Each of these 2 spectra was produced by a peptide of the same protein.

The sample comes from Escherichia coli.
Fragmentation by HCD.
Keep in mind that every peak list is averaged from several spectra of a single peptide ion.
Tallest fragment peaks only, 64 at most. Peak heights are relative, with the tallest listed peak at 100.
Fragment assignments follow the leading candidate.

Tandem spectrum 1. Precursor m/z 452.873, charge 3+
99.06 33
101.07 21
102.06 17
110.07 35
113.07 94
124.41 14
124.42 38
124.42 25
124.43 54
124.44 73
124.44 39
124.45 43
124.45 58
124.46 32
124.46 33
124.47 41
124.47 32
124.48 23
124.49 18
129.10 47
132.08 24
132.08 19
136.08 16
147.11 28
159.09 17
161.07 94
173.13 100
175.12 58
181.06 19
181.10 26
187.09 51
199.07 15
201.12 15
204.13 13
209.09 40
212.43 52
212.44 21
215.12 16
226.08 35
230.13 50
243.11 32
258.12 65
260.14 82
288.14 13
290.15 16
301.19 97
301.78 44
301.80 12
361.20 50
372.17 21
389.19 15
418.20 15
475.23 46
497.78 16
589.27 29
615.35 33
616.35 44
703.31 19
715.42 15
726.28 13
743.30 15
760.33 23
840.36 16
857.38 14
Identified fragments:
| m/z | ion |
|---|---|
| 258.12 | b2 |
| 175.12 | y1 |
| 230.13 | a2 |
| 475.23 | y4 |
| 589.27 | y5 |
| 760.33 | y7 |
| 101.07 | immonium Q |
| 372.17 | b3 |
| 703.31 | y6 |
| 159.09 | immonium W |
| 840.36 | y8-17 |
| 290.15 | y2 |
| 418.20 | y3 |
| 743.30 | y7-17 |
| 857.38 | y8 |
Leading candidate: AWNQPGNNGQDR
ID confidence: very high, 99%

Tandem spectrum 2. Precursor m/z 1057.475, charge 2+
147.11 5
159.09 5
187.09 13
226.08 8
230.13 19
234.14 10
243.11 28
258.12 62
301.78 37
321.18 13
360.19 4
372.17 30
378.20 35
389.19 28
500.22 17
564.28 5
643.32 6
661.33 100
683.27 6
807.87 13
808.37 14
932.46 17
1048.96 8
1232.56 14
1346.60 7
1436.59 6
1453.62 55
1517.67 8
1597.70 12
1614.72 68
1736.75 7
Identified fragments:
| m/z | ion |
|---|---|
| 661.33 | y6 |
| 1614.72 | y15 |
| 258.12 | b2 |
| 1453.62 | b13 |
| 378.20 | y4 |
| 372.17 | b3 |
| 243.11 | int. NQ |
| 230.13 | a2 |
| 932.46 | y8 |
| 500.22 | b4 |
| 808.37 | y15(2+) 13C |
| 1232.56 | y11 |
| 807.87 | y15(2+) |
| 321.18 | y3 |
| 1597.70 | y15-17 |
| 234.14 | y2 |
| 1517.67 | y14 |
| 1048.96 | precursor-17(2+) |
| 1346.60 | y12 |
| 1736.75 | b15 |
| 643.32 | y6-18 |
| 1436.59 | b13-17 |
| 564.28 | y5 |
| 147.11 | y1 |
| 159.09 | immonium W |
| 360.19 | y4-18 |
Leading candidate: AWNQPGNNGQDRDPWGSSK
ID confidence: very high, 99%

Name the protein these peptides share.
Modulator of FtsH protease HflK (hflK, P0ABC7).

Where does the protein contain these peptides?
AWNQPGNNGQDR (2-13), AWNQPGNNGQDRDPWGSSK (2-20).

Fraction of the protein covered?
19/419 residues (5%).